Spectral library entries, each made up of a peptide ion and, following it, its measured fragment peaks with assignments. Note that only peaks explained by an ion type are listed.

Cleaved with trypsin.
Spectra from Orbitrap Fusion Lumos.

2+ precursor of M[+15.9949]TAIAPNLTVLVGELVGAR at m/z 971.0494
- 157.097; I=25 (internal-VG)
- 173.130; I=28 (internal-TV-CO)
- 175.119; I=94 (y1)
- 185.092; I=38 (b2-CH4SO)
- 197.128; I=30 (internal-LT-H2O)
- 201.123; I=47 (internal-TV)
- 212.103; I=78 (internal-PN)
- 215.138; I=28 (internal-LT)
- 221.096; I=31 (a2)
- 228.134; I=29 (internal-NL)
- 231.079; I=47 (b2-H2O)
- 249.090; I=587 (b2)
- 256.132; I=36 (b3-CH4SO)
- 268.165; I=46 (internal-TAI-H2O)
- 286.176; I=26 (internal-TAI)
- 292.132; I=42 (a3)
- 302.116; I=110 (b3-H2O)
- 303.178; I=45 (y3)
- 320.128; I=283 (b3)
- 325.187; I=65 (internal-PNL)
- 357.212; I=39 (internal-TAIA)
- 405.216; I=99 (a4)
- 415.200; I=25 (b4-H2O)
- 426.235; I=23 (internal-PNLT)
- 433.212; I=120 (b4)
- 440.252; I=34 (b5-CH4SO)
- 486.237; I=49 (b5-H2O)
- 504.250; I=43 (b5)
- 515.331; I=49 (y5)
- 701.395; I=121 (y7)
- 800.460; I=57 (y8)
- 913.543; I=137 (y9)
- 1012.610; I=88 (y10)
- 1113.664; I=170 (y11)
- 1226.739; I=48 (y12)
- 1323.756; I=26 (y13-NH3)
- 1340.795; I=44 (y13)
- 1420.828; I=57 (y14-NH3)
- 1437.841; I=999 (y14)
- 1508.880; I=380 (y15)
- 1621.958; I=120 (y16)
- 1693.012; I=24 (y17)
- 1694.017; I=46 (y17 iso1)
Confidence: very strong, 99%

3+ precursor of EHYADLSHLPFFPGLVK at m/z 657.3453
- 155.081; I=77 (internal-PG)
- 183.149; I=117 (internal-LP-CO)
- 185.164; I=91 (internal-LV-CO)
- 201.122; I=151 (internal-LS)
- 211.144; I=100 (internal-LP)
- 213.159; I=83 (internal-LV)
- 217.134; I=98 (internal-PF-CO)
- 229.119; I=101 (internal-DL)
- 245.128; I=143 (internal-PF)
- 246.182; I=106 (y2)
- 249.098; I=282 (b2-H2O)
- 267.109; I=307 (b2)
- 268.166; I=113 (internal-PGL)
- 367.234; I=132 (internal-PGLV)
- 430.169; I=98 (b3)
- 452.769; I=136 (y8++)
- 468.203; I=230 (b8-H2O++)
- 477.210; I=160 (b8++)
- 513.339; I=528 (y5)
- 598.226; I=131 (b5-H2O)
- 660.402; I=216 (y6)
- 729.320; I=125 (b6)
- 798.341; I=251 (b7-H2O)
- 807.473; I=131 (y7)
- 816.352; I=217 (b7)
- 843.465; I=117 (y15-H2O++)
- 904.528; I=999 (y8)
- 935.403; I=76 (b8-H2O)
- 1017.610; I=100 (y9)
- 1048.496; I=98 (b9-H2O)
Confidence: very strong, 99%

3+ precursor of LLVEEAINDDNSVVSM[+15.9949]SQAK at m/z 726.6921
- 157.133; I=90 (internal-AI-CO)
- 185.129; I=78 (internal-AI)
- 187.108; I=64 (internal-SV)
- 199.181; I=465 (a2)
- 200.139; I=62 (y2-H2O)
- 201.123; I=147 (y2-NH3)
- 216.098; I=73 (internal-SQ)
- 218.150; I=82 (y2)
- 227.176; I=480 (b2)
- 228.135; I=87 (internal-IN)
- 229.119; I=166 (internal-VE)
- 230.078; I=94 (internal-ND)
- 326.245; I=77 (b3)
- 330.131; I=125 (internal-EEA)
- 345.105; I=68 (internal-NDD)
- 358.162; I=91 (internal-VEE)
- 429.201; I=103 (internal-VEEA)
- 433.240; I=198 (y4)
- 471.246; I=61 (internal-LVEE)
- 516.274; I=69 (y5-CH4SO)
- 580.277; I=141 (y5)
- 584.327; I=83 (b5)
- 603.310; I=340 (y6-CH4SO)
- 655.365; I=294 (b6)
- 667.308; I=688 (y6)
- 702.378; I=478 (y7-CH4SO)
- 766.376; I=999 (y7)
- 768.448; I=109 (b7)
- 801.443; I=139 (y8-CH4SO)
- 865.442; I=214 (y8)
- 952.474; I=130 (y9)
- 1066.513; I=65 (y10)
- 1295.599; I=71 (b12-H2O)
Confidence: very strong, 99%